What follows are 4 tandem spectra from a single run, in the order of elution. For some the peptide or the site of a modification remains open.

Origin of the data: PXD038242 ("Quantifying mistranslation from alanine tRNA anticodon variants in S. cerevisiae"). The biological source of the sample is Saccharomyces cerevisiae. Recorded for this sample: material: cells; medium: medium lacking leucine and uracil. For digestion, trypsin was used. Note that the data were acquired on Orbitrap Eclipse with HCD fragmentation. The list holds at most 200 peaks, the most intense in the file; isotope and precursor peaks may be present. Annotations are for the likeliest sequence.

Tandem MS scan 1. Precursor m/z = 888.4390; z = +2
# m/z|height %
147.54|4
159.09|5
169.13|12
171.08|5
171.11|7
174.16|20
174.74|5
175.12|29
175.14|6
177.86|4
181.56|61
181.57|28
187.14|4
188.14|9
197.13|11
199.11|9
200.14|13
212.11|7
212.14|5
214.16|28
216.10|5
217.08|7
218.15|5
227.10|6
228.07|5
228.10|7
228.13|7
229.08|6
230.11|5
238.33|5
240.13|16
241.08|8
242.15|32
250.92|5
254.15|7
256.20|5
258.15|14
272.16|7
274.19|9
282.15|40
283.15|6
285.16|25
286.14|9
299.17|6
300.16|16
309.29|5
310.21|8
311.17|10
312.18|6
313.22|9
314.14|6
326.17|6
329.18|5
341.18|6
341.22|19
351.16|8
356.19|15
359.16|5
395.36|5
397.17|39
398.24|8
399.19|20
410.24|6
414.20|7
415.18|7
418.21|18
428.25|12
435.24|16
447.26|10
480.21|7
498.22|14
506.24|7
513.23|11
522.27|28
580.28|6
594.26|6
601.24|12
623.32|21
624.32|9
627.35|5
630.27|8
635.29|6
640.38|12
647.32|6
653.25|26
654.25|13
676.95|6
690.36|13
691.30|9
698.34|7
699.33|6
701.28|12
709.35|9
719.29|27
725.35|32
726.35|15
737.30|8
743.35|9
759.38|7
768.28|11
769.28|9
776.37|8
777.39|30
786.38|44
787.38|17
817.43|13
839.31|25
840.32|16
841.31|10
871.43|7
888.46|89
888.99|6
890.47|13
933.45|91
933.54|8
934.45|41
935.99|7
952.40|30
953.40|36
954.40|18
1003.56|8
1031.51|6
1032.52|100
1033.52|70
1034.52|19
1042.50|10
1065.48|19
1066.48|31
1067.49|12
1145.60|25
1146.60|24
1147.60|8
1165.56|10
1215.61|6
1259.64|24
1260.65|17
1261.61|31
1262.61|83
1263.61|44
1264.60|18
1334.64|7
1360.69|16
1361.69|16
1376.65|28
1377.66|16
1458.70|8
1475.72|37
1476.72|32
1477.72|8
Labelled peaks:
- y1 +R, 175.12
- y3 +PY, 435.24
- y4 +S, 522.27
- y5 +T, 623.32
- y6 +Y, 786.38
- y7 +F, 933.45
- y8 +V, 1032.52
- y9 +I, 1145.60
- y10 +N, 1259.64
- y11 +T, 1360.69
- y12 +D, 1475.72
- b2 +EK(+42.01), 300.16
- b3 +D, 415.18
- b5 +TN, 630.27
- b6 +I, 743.35
- y3-NH3, 418.21
- y12-NH3, 1458.70
- b2-H2O, 282.15
- b3-H2O, 397.17
- b4-H2O, 498.22
- b6-H2O, 725.35
- a2, 272.16
- int(TSP), 286.14
- int(TNI-H2O), 311.17
- int(TNI), 329.18
- int(TNIV), 428.25
- b2-H2O isotope, 283.15
- y5 isotope, 624.32
- b6-H2O isotope, 726.35
- y6 isotope, 787.38
- y7 isotope, 934.45
- y8 isotope, 1033.52
- y8 2nd isotope, 1034.52
- y9 isotope, 1146.60
- y9 2nd isotope, 1147.60
- y10 isotope, 1260.65
- y11 isotope, 1361.69
- y12 isotope, 1476.72
- y12 2nd isotope, 1477.72
Best hit: EK(+42.01)DTNIVFYTSPYR as its M+1 isotope
Certainty: almost certain

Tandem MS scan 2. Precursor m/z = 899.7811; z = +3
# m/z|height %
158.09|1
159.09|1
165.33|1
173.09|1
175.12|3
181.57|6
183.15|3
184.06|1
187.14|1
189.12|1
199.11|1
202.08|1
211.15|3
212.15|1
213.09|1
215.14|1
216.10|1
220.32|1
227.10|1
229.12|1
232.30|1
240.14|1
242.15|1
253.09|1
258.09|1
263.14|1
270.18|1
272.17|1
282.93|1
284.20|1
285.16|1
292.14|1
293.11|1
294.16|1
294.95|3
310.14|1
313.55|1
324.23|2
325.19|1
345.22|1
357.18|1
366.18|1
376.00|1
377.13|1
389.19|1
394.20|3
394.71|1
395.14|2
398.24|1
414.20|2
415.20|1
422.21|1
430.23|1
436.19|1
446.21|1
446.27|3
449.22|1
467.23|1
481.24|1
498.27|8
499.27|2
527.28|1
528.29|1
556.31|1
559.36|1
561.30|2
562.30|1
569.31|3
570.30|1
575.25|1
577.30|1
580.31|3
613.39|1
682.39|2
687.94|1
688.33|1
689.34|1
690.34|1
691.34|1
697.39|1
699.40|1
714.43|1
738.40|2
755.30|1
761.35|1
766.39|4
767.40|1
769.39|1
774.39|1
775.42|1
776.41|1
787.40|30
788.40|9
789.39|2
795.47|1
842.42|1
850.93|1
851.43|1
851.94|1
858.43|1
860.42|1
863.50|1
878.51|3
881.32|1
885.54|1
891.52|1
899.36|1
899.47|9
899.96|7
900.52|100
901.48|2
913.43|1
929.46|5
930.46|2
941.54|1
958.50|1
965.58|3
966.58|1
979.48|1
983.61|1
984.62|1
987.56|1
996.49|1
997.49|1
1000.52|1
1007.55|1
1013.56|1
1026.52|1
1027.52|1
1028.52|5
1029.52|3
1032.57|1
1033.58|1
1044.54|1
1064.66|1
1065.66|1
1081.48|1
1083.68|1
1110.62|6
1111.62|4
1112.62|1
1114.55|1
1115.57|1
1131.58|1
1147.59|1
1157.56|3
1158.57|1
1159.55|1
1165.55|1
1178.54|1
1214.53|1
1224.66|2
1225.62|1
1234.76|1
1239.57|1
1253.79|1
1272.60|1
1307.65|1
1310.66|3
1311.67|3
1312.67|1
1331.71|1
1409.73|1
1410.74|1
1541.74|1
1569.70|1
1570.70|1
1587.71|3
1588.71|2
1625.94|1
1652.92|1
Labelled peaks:
- y1 +R, 175.12
- y2 +K(+42.01), 345.22
- y3 +T, 446.27
- y4 +D, 561.30
- y5 +E, 690.34
- y6 +P, 787.40
- y6++, 394.20
- y8 +LL, 1013.56
- y9 +P, 1110.62
- y10 +N, 1224.66
- b2 +HD, 253.09
- b3 +L, 366.18
- b4 +T, 467.23
- b5 +L, 580.31
- b6 +W, 766.39
- b7 +Y, 929.46
- b8 +V, 1028.52
- b9 +E, 1157.56
- b10 +N(+0.98), 1272.60
- b13 +NSN, 1587.71
- y1-NH3, 158.09
- y6-H2O, 769.39
- b4-H2O, 449.22
- b13-H2O, 1569.70
- a6, 738.40
- int(PL-CO), 183.15
- int(LT-CO), 187.14
- int(PE-CO), 199.11
- int(NS), 202.08
- int(PL), 211.15
- int(LT), 215.14
- int(PE), 227.10
- int(DL), 229.12
- int(YV), 263.14
- int(PLL), 324.23
- int(NPL), 325.19
- int(LWYV), 562.30
- imm. W, 159.09
- int(PL) isotope, 212.15
- y6++ isotope, 394.71
- y5 isotope, 691.34
- b6 isotope, 767.40
- y6 isotope, 788.40
- b7 isotope, 930.46
- b8 isotope, 1029.52
- y9 isotope, 1111.62
- y9 2nd isotope, 1112.62
- b9 isotope, 1158.57
- b13-H2O isotope, 1570.70
- b13 isotope, 1588.71
Best hit: HDLTLWYVEN(+0.98)NSNPLLPEDTK(+42.01)R
Certainty: more likely than not
Other possibilities: HDLTLWYVENN(+0.98)SNPLLPEDTK(+42.01)R (less likely)

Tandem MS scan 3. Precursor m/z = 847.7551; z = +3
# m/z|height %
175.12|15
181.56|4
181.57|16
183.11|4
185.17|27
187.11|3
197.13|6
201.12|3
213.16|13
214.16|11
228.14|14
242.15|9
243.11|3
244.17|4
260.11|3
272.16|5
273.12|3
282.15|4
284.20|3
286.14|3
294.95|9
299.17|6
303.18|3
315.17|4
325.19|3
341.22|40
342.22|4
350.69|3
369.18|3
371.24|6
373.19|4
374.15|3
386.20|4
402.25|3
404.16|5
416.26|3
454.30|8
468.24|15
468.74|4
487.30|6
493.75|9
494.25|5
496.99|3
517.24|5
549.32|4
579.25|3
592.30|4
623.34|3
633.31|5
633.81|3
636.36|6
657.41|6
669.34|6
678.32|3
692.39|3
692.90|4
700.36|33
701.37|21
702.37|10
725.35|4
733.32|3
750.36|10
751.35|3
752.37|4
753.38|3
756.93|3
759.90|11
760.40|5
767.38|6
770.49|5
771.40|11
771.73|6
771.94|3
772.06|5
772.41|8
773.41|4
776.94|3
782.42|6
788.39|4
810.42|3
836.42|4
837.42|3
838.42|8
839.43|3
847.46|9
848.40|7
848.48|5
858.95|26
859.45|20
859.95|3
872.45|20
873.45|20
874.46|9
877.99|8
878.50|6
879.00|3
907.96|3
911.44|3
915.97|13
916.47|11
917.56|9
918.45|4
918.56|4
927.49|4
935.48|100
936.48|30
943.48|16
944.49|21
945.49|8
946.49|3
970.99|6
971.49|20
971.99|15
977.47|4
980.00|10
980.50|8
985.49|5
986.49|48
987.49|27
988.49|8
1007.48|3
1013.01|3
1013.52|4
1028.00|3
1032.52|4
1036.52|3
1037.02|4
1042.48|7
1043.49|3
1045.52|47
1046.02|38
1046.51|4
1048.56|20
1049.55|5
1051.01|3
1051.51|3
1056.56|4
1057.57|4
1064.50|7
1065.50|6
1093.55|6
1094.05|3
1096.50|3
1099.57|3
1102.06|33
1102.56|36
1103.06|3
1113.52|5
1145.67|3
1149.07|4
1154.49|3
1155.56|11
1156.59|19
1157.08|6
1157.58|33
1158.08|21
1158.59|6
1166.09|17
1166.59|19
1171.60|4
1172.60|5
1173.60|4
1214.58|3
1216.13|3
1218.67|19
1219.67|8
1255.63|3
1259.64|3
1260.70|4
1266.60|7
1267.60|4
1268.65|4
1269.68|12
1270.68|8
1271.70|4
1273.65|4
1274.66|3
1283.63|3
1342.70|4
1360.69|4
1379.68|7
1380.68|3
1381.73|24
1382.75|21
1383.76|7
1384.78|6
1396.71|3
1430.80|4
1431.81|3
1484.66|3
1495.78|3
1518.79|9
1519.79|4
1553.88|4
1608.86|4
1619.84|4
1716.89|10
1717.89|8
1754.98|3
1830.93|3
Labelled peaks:
- y1 +R, 175.12
- y4 +FMK(+42.01), 623.34
- y5 +E, 752.37
- y7 +PH, 986.49
- y7++, 493.75
- y8 +I, 1099.57
- y9 +G, 1156.59
- y10 +L, 1269.68
- y13++ +GIL, 776.94
- y19++, 1013.01
- b3 +GAV, 228.14
- b4 +S, 315.17
- y7++ isotope, 494.25
- y5 isotope, 753.38
- y7 isotope, 987.49
- y7 2nd isotope, 988.49
- y19++ isotope, 1013.52
- y10 isotope, 1270.68
- y10 2nd isotope, 1271.70
Best hit: GAVSSDGN(+0.98)GDGAGILLGIPHEFMK(+42.01)R
Certainty: more likely than not

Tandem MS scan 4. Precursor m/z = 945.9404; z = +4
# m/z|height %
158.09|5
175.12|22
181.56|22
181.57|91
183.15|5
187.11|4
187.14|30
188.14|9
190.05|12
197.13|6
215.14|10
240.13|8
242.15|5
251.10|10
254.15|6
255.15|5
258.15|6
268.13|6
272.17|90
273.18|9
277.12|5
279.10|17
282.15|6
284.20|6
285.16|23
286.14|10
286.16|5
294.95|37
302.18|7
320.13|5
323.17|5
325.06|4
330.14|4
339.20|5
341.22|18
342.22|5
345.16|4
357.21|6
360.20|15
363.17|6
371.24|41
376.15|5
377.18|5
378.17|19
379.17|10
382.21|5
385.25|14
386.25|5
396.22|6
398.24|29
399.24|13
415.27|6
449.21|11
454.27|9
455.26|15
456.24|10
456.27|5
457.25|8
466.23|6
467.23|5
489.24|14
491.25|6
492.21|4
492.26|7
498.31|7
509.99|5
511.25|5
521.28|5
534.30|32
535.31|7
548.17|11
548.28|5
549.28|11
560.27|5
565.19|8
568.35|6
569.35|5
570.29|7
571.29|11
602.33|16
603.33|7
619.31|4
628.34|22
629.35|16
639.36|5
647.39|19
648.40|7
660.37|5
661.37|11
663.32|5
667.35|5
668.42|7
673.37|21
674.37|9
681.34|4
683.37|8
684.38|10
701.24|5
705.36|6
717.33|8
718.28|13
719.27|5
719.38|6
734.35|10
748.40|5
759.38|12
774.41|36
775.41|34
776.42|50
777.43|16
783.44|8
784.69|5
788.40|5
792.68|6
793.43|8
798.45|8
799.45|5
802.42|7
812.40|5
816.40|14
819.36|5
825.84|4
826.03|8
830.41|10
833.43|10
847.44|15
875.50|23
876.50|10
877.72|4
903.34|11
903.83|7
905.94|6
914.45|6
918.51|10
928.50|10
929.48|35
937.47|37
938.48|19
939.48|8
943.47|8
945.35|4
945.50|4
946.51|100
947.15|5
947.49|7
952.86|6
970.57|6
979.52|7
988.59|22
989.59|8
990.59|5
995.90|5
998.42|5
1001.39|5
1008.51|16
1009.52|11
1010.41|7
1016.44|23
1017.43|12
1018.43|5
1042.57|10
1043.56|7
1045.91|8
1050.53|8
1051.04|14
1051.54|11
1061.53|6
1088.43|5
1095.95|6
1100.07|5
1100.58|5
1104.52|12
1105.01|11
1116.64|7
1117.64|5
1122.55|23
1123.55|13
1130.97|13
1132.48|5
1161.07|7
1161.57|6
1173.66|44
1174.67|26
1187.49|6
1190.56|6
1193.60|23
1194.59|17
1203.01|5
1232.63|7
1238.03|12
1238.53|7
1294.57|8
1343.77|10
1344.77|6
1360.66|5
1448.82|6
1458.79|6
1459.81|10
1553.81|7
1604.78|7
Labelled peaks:
- y1 +R, 175.12
- y4 +GGA, 360.20
- y5 +E, 489.24
- y6 +L, 602.33
- y7 +A, 673.37
- y8 +T, 774.41
- y9 +Y, 937.47
- y10 +A, 1008.51
- y11 +N, 1122.55
- y12 +A, 1193.60
- b2 +TL, 215.14
- b3 +K(+42.01), 385.25
- y1-NH3, 158.09
- b2-H2O, 197.13
- b4-H2O, 454.27
- a2, 187.14
- b3 isotope, 386.25
- y6 isotope, 603.33
- y7 isotope, 674.37
- y8 isotope, 775.41
- y9 isotope, 938.48
- y9 2nd isotope, 939.48
- y10 isotope, 1009.52
- y11 isotope, 1123.55
- y12 isotope, 1194.59
Best hit: TLK(+42.01)SVVSC(+57.02)DIEC(+57.02)HFHNDTGC(+57.02)AIANAYTALEGGAR as its M+1 isotope
Certainty: about even
Other possibilities: TLK(+42.01)SVVSC(+57.02)DIEC(+57.02)HFHN(+0.98)DTGC(+57.02)AIANAYTALEGGAR (less likely)
The 1 Da shift has two readings: isotope or deamidation.